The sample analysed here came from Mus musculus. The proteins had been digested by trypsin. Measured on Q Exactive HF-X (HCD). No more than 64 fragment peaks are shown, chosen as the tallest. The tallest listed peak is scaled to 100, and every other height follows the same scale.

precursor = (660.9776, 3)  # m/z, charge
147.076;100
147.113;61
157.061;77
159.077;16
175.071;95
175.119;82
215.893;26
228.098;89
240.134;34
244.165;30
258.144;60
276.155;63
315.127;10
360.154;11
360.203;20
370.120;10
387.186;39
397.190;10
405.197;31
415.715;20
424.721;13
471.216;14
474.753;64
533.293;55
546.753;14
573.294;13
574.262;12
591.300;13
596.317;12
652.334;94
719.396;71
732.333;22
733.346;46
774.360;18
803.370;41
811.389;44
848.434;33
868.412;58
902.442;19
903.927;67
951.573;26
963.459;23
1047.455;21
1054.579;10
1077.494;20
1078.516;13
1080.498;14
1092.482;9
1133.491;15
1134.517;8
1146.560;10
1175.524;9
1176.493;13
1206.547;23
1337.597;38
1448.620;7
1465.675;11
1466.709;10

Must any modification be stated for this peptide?
No modification to report.

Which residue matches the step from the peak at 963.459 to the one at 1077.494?
A gap of 114.035 fits asparagine (N), residue mass 114.043.

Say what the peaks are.
147.113: y1; 276.155: y2; 405.197: y3; 533.293: y4; 719.396: y6; 360.203: y6++; 848.434: y7; 424.721: y7++; 963.459: y8; 1077.494: y9; 1206.547: y10; 1337.597: y11; 1465.675: y12; 733.346: y12++; 811.389: y14++; 868.412: y15++; 903.927: y16++; 175.071: b2; 360.154: b4; 1133.491: b11; 1448.620: b14; 258.144: y2-H2O; 387.186: y3-H2O; 415.715: y7-H2O++; 774.360: y13-NH3++; 157.061: b2-H2O; 228.098: b3-H2O; 147.076: a2; 159.077: int. SA

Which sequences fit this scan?
SSANGVKMENDESVKEEK, secure

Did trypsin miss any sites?
The enzyme failed to cut after K7 and K15, giving a count of 2.

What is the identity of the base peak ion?
The signal at m/z 147.076 corresponds to a2, namely the first 2 residues (SS), charge 1+, minus CO.